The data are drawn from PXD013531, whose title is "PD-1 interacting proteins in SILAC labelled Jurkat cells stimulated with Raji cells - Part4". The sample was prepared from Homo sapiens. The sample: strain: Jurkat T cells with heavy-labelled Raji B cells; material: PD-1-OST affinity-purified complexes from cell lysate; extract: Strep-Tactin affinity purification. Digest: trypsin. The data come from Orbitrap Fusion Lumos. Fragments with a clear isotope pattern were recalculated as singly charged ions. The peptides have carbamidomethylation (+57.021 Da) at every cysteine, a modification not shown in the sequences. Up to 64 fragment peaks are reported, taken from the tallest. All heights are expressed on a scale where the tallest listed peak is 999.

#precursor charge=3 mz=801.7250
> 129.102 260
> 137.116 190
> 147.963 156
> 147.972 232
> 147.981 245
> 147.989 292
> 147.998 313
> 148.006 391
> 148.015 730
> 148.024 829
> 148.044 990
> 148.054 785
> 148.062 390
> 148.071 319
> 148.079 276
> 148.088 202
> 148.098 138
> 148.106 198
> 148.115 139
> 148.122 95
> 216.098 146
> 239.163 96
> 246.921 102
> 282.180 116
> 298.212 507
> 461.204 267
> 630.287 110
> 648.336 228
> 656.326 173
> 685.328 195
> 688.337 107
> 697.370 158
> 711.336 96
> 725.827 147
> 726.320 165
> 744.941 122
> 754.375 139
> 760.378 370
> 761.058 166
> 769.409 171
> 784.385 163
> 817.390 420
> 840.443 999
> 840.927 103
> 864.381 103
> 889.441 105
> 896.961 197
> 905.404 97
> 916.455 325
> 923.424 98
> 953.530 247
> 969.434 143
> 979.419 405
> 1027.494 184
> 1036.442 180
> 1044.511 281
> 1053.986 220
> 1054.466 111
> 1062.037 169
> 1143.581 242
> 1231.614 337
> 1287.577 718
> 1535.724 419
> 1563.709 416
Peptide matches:
1. GYR[+10.0083]QDAYDGK[+8.0142]DYIALNEDLR[+10.0083] (prob. 0.99)
Modifications: a heavy SILAC label on R3, a heavy SILAC label on K10 and a heavy SILAC label on R20 | Chemical formula: C85[13C]18H155N19[15N]10O36 | Calculated monoisotopic mass: 2402.1497 Da | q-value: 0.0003 | Protein: HLA class I histocompatibility antigen, A alpha chain (HLA-A, P04439) | Protein positions: 136-155 | Taxon: Homo sapiens | Order not shown by the fragments: G1-D5, A6-Y7, N16-D18, L19-R20
Ions assigned: 298.212 is y2, 630.287 is b5, 656.326 is y5, 725.827 is b12^2, 769.409 is y6, 840.443 is y7, 864.381 is b7, 953.530 is y8, 979.419 is b8, 1036.442 is b9, 1231.614 is y10, 1287.577 is b11, 1535.724 is a13, 1563.709 is b13